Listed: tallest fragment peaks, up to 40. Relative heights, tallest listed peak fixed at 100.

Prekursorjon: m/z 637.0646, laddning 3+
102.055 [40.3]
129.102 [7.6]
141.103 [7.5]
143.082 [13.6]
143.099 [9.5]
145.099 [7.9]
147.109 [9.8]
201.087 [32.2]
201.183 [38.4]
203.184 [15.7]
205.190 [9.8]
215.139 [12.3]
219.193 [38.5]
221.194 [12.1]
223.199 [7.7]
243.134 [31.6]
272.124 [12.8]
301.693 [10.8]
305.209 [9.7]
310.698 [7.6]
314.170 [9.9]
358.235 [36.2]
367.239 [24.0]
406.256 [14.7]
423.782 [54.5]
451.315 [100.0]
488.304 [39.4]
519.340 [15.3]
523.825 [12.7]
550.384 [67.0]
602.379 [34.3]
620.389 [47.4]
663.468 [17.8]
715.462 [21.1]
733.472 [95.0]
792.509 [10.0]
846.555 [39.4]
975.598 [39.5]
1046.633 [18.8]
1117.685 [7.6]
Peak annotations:
- 451.315: y1
- 550.384: y2
- 663.468: y3
- 792.509: y4
- 406.256: b1
- 519.340: b2
- 620.389: b3
- 733.472: b4
- 846.555: b5
- 975.598: b6
- 1046.633: b7
- 602.379: b3-18
- 715.462: b4-18
- 143.082: int AA
- 201.087: int EA
- 215.139: int LT
- 243.134: int LE
- 272.124: int EAA
- 314.170: int LEA
- 102.055: immonium E
- 305.209: tag ion
Proposed sequence: (+304.21)-TLTLLEAAELVK(+304.21) (confidence 99%)
Precursor error: -1.9 ppm | Share of listed intensity explained: 66% | Backbone bonds with an ion: 11 of 11 | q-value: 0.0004 | Source protein: Large ribosomal subunit protein bL12 (rplL, B3DFA3) | Taxon: Microcystis aeruginosa | Observed mass: 1908.172 Da

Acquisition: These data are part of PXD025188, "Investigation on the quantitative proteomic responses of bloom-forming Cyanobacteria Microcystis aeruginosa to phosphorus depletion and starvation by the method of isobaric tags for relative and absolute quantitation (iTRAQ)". The sample analysed here came from Microcystis aeruginosa. The digest was prepared with trypsin. Data were collected with HCD fragmentation on Q Exactive HF.